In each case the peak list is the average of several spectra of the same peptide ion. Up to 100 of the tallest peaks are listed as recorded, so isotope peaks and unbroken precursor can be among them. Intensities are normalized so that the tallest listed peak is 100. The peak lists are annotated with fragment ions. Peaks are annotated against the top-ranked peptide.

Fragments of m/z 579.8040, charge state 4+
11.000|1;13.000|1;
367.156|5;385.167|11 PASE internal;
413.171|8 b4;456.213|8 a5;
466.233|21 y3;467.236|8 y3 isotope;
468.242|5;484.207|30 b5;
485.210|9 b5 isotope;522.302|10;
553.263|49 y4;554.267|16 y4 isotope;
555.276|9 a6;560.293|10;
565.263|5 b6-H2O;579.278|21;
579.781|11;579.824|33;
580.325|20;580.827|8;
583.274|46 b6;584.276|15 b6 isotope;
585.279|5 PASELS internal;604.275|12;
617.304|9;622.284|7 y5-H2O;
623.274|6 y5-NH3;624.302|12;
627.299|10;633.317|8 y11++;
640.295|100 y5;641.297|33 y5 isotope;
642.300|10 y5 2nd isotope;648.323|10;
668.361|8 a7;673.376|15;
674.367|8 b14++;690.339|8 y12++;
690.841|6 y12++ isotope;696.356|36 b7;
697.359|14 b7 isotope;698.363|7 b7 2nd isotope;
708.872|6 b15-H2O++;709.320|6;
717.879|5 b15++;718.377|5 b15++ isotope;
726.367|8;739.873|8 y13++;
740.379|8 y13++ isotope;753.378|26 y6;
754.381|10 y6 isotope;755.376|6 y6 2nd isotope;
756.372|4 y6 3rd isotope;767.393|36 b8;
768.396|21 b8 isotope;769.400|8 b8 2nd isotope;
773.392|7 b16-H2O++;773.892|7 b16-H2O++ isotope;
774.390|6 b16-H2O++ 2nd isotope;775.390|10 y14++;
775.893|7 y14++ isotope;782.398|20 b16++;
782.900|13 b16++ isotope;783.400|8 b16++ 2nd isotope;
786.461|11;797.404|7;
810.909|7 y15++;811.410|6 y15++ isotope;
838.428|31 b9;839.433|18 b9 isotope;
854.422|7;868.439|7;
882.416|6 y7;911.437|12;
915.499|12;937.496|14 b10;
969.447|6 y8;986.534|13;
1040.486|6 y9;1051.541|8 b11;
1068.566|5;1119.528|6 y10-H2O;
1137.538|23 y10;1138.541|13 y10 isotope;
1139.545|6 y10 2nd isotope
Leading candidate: SSTHAVLAAVNKPASELSSYQR, 0.99
Modifications: none
Cleavages seen: 16 of 21

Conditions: The sample originates from Zea mays. For these spectra the fragmentation method was CID.